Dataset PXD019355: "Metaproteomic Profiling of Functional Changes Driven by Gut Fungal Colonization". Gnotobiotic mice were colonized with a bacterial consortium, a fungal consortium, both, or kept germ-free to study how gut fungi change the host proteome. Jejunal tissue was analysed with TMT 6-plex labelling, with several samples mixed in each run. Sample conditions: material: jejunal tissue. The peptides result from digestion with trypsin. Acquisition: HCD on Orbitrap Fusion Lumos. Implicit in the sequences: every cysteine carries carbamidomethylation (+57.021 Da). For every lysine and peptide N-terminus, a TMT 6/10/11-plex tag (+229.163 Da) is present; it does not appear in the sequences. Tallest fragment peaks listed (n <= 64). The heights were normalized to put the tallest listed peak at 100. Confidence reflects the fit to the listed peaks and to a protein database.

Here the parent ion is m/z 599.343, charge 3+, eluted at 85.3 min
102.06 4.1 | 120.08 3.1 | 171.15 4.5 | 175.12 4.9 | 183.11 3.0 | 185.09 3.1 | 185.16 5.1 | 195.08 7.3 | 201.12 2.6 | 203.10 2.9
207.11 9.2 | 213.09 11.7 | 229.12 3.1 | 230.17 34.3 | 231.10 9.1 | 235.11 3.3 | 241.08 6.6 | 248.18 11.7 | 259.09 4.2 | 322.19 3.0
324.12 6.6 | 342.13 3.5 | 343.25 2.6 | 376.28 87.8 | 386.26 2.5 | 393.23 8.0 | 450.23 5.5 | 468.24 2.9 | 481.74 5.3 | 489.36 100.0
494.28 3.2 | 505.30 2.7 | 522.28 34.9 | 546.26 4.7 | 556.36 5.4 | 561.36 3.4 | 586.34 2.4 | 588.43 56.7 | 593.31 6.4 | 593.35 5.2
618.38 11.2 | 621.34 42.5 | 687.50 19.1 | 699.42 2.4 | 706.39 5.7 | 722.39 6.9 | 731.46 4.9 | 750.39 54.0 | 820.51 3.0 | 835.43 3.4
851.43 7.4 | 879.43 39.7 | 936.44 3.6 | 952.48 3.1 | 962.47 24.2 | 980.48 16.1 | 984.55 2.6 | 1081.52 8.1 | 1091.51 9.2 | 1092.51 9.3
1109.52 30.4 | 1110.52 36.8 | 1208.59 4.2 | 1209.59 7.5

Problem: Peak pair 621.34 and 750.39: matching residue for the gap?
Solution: The observed gap, 129.05, agrees with the residue mass of glutamate (E), 129.04.

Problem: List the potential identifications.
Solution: YEVEETEVVIK (99%)

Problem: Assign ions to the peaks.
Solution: y1 376.28, y2 489.36, y3 588.43, y4 687.50, b1 393.23, b2 522.28, b3 621.34, b4 750.39, b5 879.43, b6 980.48, b7 1109.52, b8 1208.59, b6-H2O 962.47, b7-H2O 1091.51, a2 494.28, a4 722.39, a5 851.43, a6 952.48, a7 1081.52, int. EV-CO 201.12, int. ET-CO 203.10, int. ET-H2O 213.09, int. EV 229.12, int. ET 231.10, int. EE-H2O 241.08, int. EE 259.09, immonium E 102.06, whole tag 230.17, b7-H2O isotope 1092.51, b7 isotope 1110.52